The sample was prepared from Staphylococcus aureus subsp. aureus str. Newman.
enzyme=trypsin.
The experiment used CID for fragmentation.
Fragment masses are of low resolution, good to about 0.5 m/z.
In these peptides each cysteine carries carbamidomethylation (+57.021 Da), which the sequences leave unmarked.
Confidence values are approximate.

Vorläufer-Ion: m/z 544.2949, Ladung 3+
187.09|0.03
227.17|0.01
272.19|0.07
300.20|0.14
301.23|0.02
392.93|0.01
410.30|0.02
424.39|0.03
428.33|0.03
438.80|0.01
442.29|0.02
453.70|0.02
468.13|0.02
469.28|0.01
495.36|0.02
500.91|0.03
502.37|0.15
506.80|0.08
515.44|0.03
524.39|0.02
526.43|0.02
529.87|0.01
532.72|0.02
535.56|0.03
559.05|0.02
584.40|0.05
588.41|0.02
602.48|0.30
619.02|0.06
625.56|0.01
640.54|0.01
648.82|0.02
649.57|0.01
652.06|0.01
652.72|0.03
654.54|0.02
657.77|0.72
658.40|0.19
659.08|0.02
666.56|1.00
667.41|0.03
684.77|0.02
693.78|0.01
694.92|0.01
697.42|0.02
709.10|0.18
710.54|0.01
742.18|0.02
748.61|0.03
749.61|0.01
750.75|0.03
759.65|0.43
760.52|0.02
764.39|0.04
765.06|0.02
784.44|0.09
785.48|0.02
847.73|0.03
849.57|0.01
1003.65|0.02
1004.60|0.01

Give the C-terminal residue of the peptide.
Lysine, K.

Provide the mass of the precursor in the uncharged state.
It is 1629.863 Da, since (m/z − 1.00728) × 3 gives that value.

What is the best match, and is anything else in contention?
{"IWQSLPHEGDTIVK(+8)": 0.99}

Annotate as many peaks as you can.
m/z 272.19: a(2)
m/z 300.20: b(2)
m/z 410.30: b(3)-H2O
m/z 428.33: b(3)
m/z 502.37: y(9)^2
m/z 506.80: y(13)^3
m/z 515.44: b(4)
m/z 559.05: y(10)^2
m/z 602.48: y(11)^2
m/z 666.56: y(12)^2
m/z 759.65: y(13)^2
m/z 1003.65: y(9)
m/z 1004.60: y(9) iso1

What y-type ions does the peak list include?
y9, y10, y11, y12 and y13.

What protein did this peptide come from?
Valine--tRNA ligase (valS, A6QHJ8), residues 691 to 704.

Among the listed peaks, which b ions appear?
b2, b3 and b4.

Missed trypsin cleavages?
No, none.